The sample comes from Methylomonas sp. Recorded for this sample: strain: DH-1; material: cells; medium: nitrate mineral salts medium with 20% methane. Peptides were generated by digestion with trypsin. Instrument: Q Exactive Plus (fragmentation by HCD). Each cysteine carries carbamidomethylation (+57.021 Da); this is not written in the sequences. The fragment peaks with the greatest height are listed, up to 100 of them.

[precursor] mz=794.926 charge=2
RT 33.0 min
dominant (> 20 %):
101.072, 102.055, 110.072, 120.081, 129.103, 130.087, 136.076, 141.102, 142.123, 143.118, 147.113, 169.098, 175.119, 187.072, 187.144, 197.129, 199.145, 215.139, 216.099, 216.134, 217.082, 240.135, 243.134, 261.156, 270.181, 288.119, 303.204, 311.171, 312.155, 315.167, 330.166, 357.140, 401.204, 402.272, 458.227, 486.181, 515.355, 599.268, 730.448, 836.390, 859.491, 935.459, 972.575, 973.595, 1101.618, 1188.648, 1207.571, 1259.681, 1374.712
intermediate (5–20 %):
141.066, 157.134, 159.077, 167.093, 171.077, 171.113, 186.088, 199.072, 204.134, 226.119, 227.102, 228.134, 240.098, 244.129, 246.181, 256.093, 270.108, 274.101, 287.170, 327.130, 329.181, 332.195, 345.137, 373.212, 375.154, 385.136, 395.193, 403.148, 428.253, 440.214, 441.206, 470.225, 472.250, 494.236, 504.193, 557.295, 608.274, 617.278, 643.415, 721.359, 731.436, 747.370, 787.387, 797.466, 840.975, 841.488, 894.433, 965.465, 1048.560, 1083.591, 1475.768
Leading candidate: ITDASEIESQLVGVK [near certain, 99%]
Theoretical neutral mass: 1587.8356 Da; Matched intensity: 61%; Bond coverage: 14 of 14; Protein match: Uncharacterized protein (A1356_21575, A0AA91DI26); Residues: 79-93; Neutral mass: 1587.837 Da; Residues the ladder does not order: none
Labelled peaks: 859.491 y8 | 187.144 a2 | 303.204 y3 | 330.166 b3 | 972.575 y9 | 312.155 b3-18 | 215.139 b2 | 730.448 y7 | 1188.648 y11 | 217.082 internal TD | 402.272 y4 | 147.113 y1 | 1101.618 y10 | 129.103 y1-18 | 288.119 internal TDA | 515.355 y5 | 1374.712 y13 | 130.087 y1-17 | 197.129 b2-18 | 270.181 internal LVG | 101.072 imm Q | 401.204 b4 | 1259.681 y12 | 187.072 internal DA | 243.134 internal EI | 458.227 internal IESQ | 311.171 internal SQL-18 | 599.268 b6-18 | 216.099 internal SQ | 102.055 imm E | 329.181 internal SQL | 199.072 internal TD-18 | 617.278 b6 | 270.108 internal TDA-18 | 159.077 internal AS | 428.253 internal SQLV | 643.415 y6 | 403.148 internal DASE | 246.181 y2 | 1475.768 y14 | 375.154 internal TDAS | 373.212 a4 | 470.225 b5-18 | 141.066 internal AS-18